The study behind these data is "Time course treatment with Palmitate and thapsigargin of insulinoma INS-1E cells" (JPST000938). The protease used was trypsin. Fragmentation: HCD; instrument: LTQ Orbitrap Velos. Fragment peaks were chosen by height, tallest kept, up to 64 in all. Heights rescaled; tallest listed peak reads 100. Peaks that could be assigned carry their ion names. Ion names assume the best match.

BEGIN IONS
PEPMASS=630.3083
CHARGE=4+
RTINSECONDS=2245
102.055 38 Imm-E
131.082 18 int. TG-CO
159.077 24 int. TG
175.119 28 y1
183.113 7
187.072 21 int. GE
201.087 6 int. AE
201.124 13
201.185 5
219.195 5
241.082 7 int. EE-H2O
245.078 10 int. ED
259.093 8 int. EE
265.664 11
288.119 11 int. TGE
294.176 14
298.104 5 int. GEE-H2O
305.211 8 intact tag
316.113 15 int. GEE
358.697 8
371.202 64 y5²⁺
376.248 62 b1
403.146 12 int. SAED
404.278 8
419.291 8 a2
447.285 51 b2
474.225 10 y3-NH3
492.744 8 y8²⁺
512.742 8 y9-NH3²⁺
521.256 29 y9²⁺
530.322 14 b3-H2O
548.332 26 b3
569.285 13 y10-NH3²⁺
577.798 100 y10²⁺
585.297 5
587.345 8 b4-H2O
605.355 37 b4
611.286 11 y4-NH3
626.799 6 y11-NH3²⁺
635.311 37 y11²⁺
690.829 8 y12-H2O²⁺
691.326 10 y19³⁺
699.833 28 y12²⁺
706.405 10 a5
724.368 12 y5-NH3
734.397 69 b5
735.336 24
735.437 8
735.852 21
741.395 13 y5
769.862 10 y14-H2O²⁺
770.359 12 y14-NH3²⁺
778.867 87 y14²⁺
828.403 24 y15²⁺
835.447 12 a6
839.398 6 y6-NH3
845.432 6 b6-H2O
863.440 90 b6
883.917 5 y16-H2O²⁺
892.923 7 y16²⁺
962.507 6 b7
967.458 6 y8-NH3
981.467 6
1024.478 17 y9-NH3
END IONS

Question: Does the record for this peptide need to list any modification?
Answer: Yes: an iTRAQ 8-plex tag on the N-terminus and carbamidomethylation on C19.

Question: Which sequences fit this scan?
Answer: {"[iTRAQ8plex]-AATGEEVSAEDLGGADLHC[Carbamidomethyl]RR": "very high, 99%"}